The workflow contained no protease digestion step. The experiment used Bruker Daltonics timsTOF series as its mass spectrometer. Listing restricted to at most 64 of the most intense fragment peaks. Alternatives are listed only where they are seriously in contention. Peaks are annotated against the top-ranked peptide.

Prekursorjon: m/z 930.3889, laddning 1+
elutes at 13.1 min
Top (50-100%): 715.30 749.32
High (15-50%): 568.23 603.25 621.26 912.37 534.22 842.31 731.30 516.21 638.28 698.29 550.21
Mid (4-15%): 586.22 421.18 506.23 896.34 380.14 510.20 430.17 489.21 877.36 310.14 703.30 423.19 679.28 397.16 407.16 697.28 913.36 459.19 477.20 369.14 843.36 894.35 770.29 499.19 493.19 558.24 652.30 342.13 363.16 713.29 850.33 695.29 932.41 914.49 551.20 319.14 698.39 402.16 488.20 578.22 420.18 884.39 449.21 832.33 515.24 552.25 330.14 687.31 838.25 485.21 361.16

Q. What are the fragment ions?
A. [(310.14, "y2 +QY"), (397.16, "y3 +S"), (568.23, "y6 +GGG"), (715.30, "y7 +F"), (843.36, "y8 +Q"), (363.16, "b3 +SQF"), (420.18, "b4 +G"), (477.20, "b5 +G"), (534.22, "b6 +G"), (621.26, "b7 +S"), (749.32, "b8 +Q"), (493.19, "y5-H2O"), (550.21, "y6-H2O"), (551.20, "y6-NH3"), (697.28, "y7-H2O"), (459.19, "b5-H2O"), (516.21, "b6-H2O"), (603.25, "b7-H2O"), (731.30, "b8-H2O"), (449.21, "a5"), (506.23, "a6"), (912.37, "precursor-H2O"), (913.36, "precursor-NH3"), (319.14, "int FGGG"), (330.14, "int GGSQ")]

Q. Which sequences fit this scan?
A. SQFGGGSQY [high]

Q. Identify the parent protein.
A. Eukaryotic translation initiation factor 3 subunit D (EIF3D, O15371), residues 61 to 69.

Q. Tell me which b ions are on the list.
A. b3, b4, b5, b6, b7 and b8.